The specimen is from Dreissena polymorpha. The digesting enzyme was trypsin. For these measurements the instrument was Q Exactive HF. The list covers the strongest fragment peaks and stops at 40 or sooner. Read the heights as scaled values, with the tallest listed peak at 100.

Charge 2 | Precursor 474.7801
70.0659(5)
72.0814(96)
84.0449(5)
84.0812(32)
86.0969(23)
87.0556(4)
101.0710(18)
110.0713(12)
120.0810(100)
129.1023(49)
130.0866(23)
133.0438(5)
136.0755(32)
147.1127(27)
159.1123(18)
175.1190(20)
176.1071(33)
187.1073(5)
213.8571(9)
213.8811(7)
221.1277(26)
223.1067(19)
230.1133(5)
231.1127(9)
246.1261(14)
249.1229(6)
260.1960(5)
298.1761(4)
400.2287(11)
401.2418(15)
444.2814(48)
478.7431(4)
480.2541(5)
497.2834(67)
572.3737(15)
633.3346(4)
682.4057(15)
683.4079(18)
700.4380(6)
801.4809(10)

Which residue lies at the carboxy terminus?
Lysine (K)

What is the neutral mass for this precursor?
First m/z − 1.00728, then × 2: 947.546 Da.

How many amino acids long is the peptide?
8 residues long.

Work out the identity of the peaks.
147.1127: y1; 260.1960: y2; 444.2814: y4; 572.3737: y5; 700.4380: y6; 801.4809: y7; 401.2418: y7^2; 249.1229: b2; 129.1023: y1-H2O; 130.0866: y1-NH3; 683.4079: y6-NH3; 231.1127: b2-H2O; 221.1277: a2; 230.1133: TQ internal; 298.1761: PSL internal; 70.0659: imm P; 84.0449: imm Q-NH3; 84.0812: imm K-NH3; 86.0969: imm L/I; 101.0710: imm Q; 120.0810: imm F

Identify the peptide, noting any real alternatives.
FTQKPSLK
Posterior probability: 99%
Other possibilities: none in contention

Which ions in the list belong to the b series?
b2.

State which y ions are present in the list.
y1, y2, y4, y5, y6 and y7.

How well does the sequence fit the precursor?
Expected m/z 474.7793; deviation +1.7 ppm.